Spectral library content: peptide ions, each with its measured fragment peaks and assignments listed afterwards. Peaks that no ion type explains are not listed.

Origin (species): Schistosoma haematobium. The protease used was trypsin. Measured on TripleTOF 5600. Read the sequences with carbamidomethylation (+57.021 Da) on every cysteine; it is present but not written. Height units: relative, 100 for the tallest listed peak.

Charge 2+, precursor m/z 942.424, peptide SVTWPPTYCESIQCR
159.092	25	imm W
159.113	7	a2
175.118	3	y1
181.096	2	internal PT-H2O
187.108	12	b2
199.108	2	internal PT
260.138	13	internal TW-CO
270.123	6	internal TW-H2O
270.145	16	b3-H2O
288.135	9	internal TW
288.155	21	b3
296.162	4	internal PPT
335.148	3	y2
456.224	18	b4-H2O
459.225	3	internal PPTY
463.209	5	y3
576.289	3	y4
663.323	13	y5
748.292	2	internal PPTYCE
792.366	6	y6
952.398	16	y7
1115.454	12	y8
1216.508	12	y9
1313.563	59	y10
1392.609	2	y11-H2O
1393.594	8	y11-NH3
1410.614	100	y11
1596.689	3	y12
Assignment confidence: very strong, 99%